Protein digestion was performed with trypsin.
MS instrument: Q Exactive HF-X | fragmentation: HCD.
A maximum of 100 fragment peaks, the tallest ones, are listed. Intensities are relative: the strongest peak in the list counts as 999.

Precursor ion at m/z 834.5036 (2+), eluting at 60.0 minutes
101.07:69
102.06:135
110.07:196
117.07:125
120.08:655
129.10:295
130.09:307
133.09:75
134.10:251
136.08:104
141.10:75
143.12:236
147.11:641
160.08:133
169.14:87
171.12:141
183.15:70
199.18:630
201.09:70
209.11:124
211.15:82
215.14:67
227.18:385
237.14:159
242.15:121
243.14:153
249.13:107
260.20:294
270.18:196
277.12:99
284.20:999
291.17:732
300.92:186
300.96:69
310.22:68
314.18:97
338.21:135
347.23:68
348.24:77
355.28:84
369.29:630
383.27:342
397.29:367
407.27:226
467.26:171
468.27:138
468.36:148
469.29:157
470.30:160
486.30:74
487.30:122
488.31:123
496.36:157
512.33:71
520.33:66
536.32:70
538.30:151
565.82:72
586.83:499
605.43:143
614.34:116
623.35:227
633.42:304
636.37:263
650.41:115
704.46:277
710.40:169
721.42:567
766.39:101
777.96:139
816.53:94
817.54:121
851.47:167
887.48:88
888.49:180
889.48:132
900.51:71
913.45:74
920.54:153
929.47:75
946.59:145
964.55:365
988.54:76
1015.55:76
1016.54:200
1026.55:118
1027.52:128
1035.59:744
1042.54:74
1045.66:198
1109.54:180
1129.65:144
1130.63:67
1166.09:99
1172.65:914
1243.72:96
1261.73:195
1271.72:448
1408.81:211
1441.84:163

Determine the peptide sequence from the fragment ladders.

The precursor's neutral mass is 1666.993 Da, given m/z 834.5036 and charge 2+.

The y ions, taken from the C-terminus, build up from water plus a proton (19.018):
y1 147.11: +128.09 = K
y2 260.20: +113.09 = L/I
y3 407.27: +147.07 = F
y4 536.32: +129.05 = E
y5 623.35: +87.03 = S
y7 851.47: +228.12 = possibly D + L/I, or E + V
y8 964.55: +113.08 = L/I
y9 1035.59: +71.04 = A
y10 1172.65: +137.06 = H
y11 1271.72: +99.07 = V
y13 1441.84: +170.12 = possibly A + V, or G + L/I
From the final y ion to the whole peptide (MH+): 226.16 = tentatively L/I + L/I

b-ion series, N-terminus onward, starting at 1.007 (a proton):
b2 227.18: +226.17 = tentatively L/I + L/I
b3 284.20: +57.02 = G
b4 397.29: +113.09 = L/I
b5 496.36: +99.07 = V
b6 633.42: +137.06 = H
b7 704.46: +71.04 = A
b8 817.54: +113.08 = L/I
b9 946.59: +129.05 = E
b10 1045.66: +99.07 = V
b12 1261.73: +216.07 = possibly D + T, or E + S
b13 1408.81: +147.08 = F
What is left from the last b ion to MH+ less water: 241.18 = possibly K + L/I

That gives (226.17 Da)GLVHALEVSEFLK; these steps do not settle the rest. L stands for leucine or isoleucine, which have the same mass.

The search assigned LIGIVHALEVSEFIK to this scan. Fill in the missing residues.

The gap of 226.17 is LI, calculated 226.168.
Its calculated mass is 1666.966 Da, and the precursor gives 1666.993.

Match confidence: very high
Fragment matches: immonium E = 102.06; immonium H = 110.07; immonium F = 120.08; y1-H2O = 129.10; y1-NH3 = 130.09; internal IG-CO = 143.12; y1 = 147.11; internal IG = 171.12; a2 = 199.18; internal HA = 209.11; internal LE-CO = 215.14; b2 = 227.18; internal VH = 237.14; internal LE = 243.14; internal EF-CO = 249.13; y2 = 260.20; internal GIV = 270.18; internal EF = 277.12; b3 = 284.20; internal ALE = 314.18; a4 = 369.29; internal IGIV = 383.27; b4 = 397.29; y3 = 407.27; a5 = 468.36; b5 = 496.36; y4 = 536.32; y10^2+ = 586.83; a6 = 605.43; y5 = 623.35; b6 = 633.42; y11^2+ = 636.37; b7 = 704.46; y13^2+ = 721.42; y14^2+ = 777.96; b8 = 817.54; y7 = 851.47; b9 = 946.59; y8 = 964.55; y9 = 1035.59; b10 = 1045.66; y10 = 1172.65; b12-H2O = 1243.72; b12 = 1261.73; y11 = 1271.72; b13 = 1408.81; y13 = 1441.84